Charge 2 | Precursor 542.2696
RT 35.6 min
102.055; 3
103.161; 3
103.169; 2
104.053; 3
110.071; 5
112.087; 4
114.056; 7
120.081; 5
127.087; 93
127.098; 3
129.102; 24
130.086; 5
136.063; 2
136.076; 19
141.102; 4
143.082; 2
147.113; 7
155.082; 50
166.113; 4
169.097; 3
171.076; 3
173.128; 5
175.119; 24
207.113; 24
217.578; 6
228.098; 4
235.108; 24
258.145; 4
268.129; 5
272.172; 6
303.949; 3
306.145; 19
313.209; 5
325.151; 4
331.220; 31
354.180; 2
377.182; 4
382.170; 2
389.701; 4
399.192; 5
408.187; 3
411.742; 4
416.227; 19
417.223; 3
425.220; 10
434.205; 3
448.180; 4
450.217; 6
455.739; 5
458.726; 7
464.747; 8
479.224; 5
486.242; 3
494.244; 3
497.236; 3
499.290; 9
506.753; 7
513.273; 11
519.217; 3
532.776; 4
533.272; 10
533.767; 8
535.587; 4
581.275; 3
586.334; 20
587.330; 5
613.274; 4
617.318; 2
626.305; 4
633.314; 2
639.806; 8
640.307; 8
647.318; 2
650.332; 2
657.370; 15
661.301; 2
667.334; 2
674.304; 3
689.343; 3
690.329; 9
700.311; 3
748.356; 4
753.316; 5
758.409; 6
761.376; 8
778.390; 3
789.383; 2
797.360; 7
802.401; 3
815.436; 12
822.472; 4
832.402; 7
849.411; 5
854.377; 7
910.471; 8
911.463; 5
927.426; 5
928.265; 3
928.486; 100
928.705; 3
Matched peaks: y1 +R at 175.119 | y2 +R at 331.220 | y5 +FGD at 650.332 | y6^2+ +G at 354.180 | y7 +A at 778.390 | y7^2+ at 389.701 | y8^2+ +A at 425.220 | y9^2+ +Y at 506.753 | b2 +AY at 235.108 | b3 +A at 306.145 | b4 +A at 377.182 | b5 +G at 434.205 | b6 +F at 581.275 | b8 +GD at 753.316 | y2-H2O at 313.209 | y4-NH3 at 486.242 | y5-NH3 at 633.314 | y6-H2O at 689.343 | y6-NH3 at 690.329 | y7-NH3 at 761.376 | y8-NH3 at 832.402 | a2 at 207.113 | parent-H2O^2+ at 533.272 | parent-NH3^2+ at 533.767 | Imm-R-NH3 at 112.087 | Imm-F at 120.081 | Imm-Y at 136.076
Top candidate: AYAAGFGDRR - 99%
Mods: none | Formula: C47H70N16O14 | Calculated mass: 1082.5257 Da | Mass error: -1.0 ppm | Intensity explained: 29% | Backbone bonds with an ion: 8 of 9 | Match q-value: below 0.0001 | Observed mass: 1082.525 Da | Order taken from the database: G7-D8

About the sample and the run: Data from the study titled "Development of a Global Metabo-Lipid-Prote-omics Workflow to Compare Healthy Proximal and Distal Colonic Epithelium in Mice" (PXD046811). The origin of the sample is Mus musculus. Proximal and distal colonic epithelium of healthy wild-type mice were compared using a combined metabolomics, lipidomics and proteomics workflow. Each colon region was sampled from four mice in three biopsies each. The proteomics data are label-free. Sample details: genotype: wild type; health: healthy. The peptides result from digestion with trypsin. Acquisition: HCD on Q Exactive HF-X.